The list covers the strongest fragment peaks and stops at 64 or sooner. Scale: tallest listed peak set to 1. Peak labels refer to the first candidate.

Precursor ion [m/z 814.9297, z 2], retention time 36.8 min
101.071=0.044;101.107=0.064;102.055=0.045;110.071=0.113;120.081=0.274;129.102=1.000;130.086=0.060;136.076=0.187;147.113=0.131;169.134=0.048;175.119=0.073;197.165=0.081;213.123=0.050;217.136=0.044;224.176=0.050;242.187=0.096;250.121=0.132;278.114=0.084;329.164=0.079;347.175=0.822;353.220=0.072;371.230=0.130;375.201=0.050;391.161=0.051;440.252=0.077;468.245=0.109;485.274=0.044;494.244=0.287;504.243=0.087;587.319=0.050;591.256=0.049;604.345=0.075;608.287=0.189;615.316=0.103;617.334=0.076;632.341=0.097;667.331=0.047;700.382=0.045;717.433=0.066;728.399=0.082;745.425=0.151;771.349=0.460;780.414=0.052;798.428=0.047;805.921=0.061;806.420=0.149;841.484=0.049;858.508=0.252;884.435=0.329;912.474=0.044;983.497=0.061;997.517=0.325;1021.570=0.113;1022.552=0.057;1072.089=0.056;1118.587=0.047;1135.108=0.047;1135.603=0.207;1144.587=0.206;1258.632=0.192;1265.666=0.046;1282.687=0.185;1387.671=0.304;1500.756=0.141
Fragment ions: 147.113 = y1 +K, 250.121 = y2 +C, 347.175 = y3 +P, 494.244 = y4 +F, 608.287 = y5 +N, 771.349 = y6 +Y, 884.435 = y7 +I, 997.517 = y8 +L, 1144.587 = y9 +F, 1258.632 = y10 +N, 1387.671 = y11 +E, 1500.756 = y12 +L, 242.187 = b2 +KL, 371.230 = b3 +E, 485.274 = b4 +N, 632.341 = b5 +F, 745.425 = b6 +L, 858.508 = b7 +I, 1021.570 = b8 +Y, 1282.687 = b10 +NF, 129.102 = y1-H2O, 130.086 = y1-NH3, 329.164 = y3-H2O, 591.256 = y5-NH3, 224.176 = b2-H2O, 353.220 = b3-H2O, 468.245 = b4-NH3, 615.316 = b5-NH3, 728.399 = b6-NH3, 841.484 = b7-NH3, 1118.587 = b9-NH3, 1265.666 = b10-NH3, 101.107 = a1, 604.345 = a5, 717.433 = a6, 805.921 = parent-H2O²⁺, 806.420 = parent-NH3²⁺, 278.114 = int. YN, 375.201 = int. NFL, 391.161 = int. ENF, 504.243 = int. LENF, 102.055 = immonium E, 120.081 = immonium F, 136.076 = immonium Y
ID: KLENFLIYNFPCK, probability 0.99
Mods: none; Chemical formula: C78H117N17O19S; Monoisotopic mass: 1627.8432 Da; Intensity explained: 85%; Bonds covered: 12 of 12; Neutral mass: 1627.845 Da; Order not fixed by the main ion series: none

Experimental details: The sample originates from Akkermansia muciniphila ATCC BAA-835. For digestion, trypsin was used. Run on Orbitrap Exploris 480, fragmented with HCD.